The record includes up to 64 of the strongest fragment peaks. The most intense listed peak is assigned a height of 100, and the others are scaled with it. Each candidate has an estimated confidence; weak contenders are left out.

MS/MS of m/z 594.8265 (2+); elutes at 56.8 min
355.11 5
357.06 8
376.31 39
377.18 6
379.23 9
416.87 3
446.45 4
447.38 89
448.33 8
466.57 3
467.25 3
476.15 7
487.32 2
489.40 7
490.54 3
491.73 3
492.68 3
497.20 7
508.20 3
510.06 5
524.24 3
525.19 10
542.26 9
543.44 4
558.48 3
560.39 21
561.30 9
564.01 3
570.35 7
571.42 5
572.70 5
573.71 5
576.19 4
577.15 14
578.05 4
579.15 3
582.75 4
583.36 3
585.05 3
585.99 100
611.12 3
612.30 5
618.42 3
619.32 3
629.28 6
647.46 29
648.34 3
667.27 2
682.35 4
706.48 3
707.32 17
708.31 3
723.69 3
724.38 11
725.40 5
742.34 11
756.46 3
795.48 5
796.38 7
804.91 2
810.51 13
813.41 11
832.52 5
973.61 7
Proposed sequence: QSYYSIAK[TMT6plex] (high, 99%)
Elemental formula: C52[13C]4H86N11[15N]O16 | Theoretical neutral mass: 1187.6389 Da | Intensity explained: 68% | Protein: Cullin-associated NEDD8-dissociated protein 1 (CAND1, Q86VP6) | Position in protein: 794-801 | Neutral mass: 1187.638 Da
Ion assignments: 376.31 y1; 447.38 y2; 560.39 y3; 647.46 y4; 810.51 y5; 973.61 y6; 379.23 b3; 542.26 b4; 629.28 b5; 742.34 b6; 813.41 b7; 524.24 b4-H2O; 525.19 b4-NH3; 612.30 b5-NH3; 724.38 b6-H2O; 795.48 b7-H2O; 796.38 b7-NH3; 585.99 precursor-H2O^2; 377.18 y1 M+1; 448.33 y2 M+1; 561.30 y3 M+1; 648.34 y4 M+1

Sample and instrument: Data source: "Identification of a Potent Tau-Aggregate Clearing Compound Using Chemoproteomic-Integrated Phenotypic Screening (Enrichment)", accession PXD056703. Species of origin: Homo sapiens. Recorded for this sample: strain: SH-SY5Y; material: cell lysate; extract: streptavidin enrichment of probe-labelled proteins. The peptides result from digestion with trypsin. Recorded with CID fragmentation (instrument: Orbitrap Fusion Lumos). MS2 resolution: low (0.5 m/z tolerance).